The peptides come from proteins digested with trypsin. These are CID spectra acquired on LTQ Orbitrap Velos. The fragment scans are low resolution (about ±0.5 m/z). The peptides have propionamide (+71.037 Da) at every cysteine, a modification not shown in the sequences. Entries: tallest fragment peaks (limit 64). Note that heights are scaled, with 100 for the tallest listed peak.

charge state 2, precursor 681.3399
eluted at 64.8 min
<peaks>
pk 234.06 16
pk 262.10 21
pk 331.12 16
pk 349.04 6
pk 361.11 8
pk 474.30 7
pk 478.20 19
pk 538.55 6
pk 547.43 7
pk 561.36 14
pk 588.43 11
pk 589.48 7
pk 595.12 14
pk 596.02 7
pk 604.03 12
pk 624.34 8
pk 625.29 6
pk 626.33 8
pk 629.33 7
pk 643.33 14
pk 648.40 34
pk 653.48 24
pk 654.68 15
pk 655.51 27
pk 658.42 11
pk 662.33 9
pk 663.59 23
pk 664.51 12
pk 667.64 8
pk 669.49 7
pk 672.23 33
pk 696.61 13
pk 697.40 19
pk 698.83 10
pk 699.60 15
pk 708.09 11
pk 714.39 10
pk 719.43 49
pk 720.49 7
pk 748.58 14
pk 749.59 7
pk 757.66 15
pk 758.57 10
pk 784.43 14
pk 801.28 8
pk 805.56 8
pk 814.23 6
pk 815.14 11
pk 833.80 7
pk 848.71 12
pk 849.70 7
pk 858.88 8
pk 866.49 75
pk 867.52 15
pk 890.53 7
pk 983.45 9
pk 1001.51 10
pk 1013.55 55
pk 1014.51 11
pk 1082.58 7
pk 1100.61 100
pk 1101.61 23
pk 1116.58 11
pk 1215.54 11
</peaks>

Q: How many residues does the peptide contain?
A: 12 residues long.

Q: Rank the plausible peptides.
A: NFSFFASSLDVK (very strong, 99%)

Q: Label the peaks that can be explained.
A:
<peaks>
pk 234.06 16 [a(2)]
pk 262.10 21 [b(2)]
pk 331.12 16 [b(3)-H2O]
pk 349.04 6 [b(3)]
pk 361.11 8 [y(3)]
pk 474.30 7 [y(4)]
pk 478.20 19 [b(4)-H2O]
pk 538.55 6 [n/a]
pk 547.43 7 [n/a]
pk 561.36 14 [y(5)]
pk 588.43 11 [n/a]
pk 589.48 7 [n/a]
pk 595.12 14 [n/a]
pk 596.02 7 [n/a]
pk 604.03 12 [n/a]
pk 624.34 8 [y(11) 2+]
pk 625.29 6 [n/a]
pk 626.33 8 [b(5)-NH3]
pk 629.33 7 [n/a]
pk 643.33 14 [b(5)]
pk 648.40 34 [y(6)]
pk 653.48 24 [n/a]
pk 654.68 15 [n/a]
pk 655.51 27 [n/a]
pk 658.42 11 [n/a]
pk 662.33 9 [n/a]
pk 663.59 23 [n/a]
pk 664.51 12 [n/a]
pk 667.64 8 [n/a]
pk 669.49 7 [n/a]
pk 672.23 33 [prec-H2O 2+]
pk 696.61 13 [n/a]
pk 697.40 19 [b(6)-NH3]
pk 698.83 10 [n/a]
pk 699.60 15 [n/a]
pk 708.09 11 [n/a]
pk 714.39 10 [b(6)]
pk 719.43 49 [y(7)]
pk 720.49 7 [y(7) M+1]
pk 748.58 14 [n/a]
pk 749.59 7 [n/a]
pk 757.66 15 [n/a]
pk 758.57 10 [n/a]
pk 784.43 14 [b(7)-NH3]
pk 801.28 8 [b(7)]
pk 805.56 8 [n/a]
pk 814.23 6 [n/a]
pk 815.14 11 [n/a]
pk 833.80 7 [n/a]
pk 848.71 12 [n/a]
pk 849.70 7 [n/a]
pk 858.88 8 [n/a]
pk 866.49 75 [y(8)]
pk 867.52 15 [y(8) M+1]
pk 890.53 7 [n/a]
pk 983.45 9 [b(9)-H2O]
pk 1001.51 10 [b(9)]
pk 1013.55 55 [y(9)]
pk 1014.51 11 [y(9) M+1]
pk 1082.58 7 [y(10)-H2O]
pk 1100.61 100 [y(10)]
pk 1101.61 23 [y(10) M+1]
pk 1116.58 11 [b(10)]
pk 1215.54 11 [b(11)]
</peaks>

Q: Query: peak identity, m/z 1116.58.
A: It is b(10) at m/z 1116.58: the first 10 residues (NFSFFASSLD), charge 1+.

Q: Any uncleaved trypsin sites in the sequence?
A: Zero.

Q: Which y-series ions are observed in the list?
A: y3, y4, y5, y6, y7, y8, y9, y10 and y11.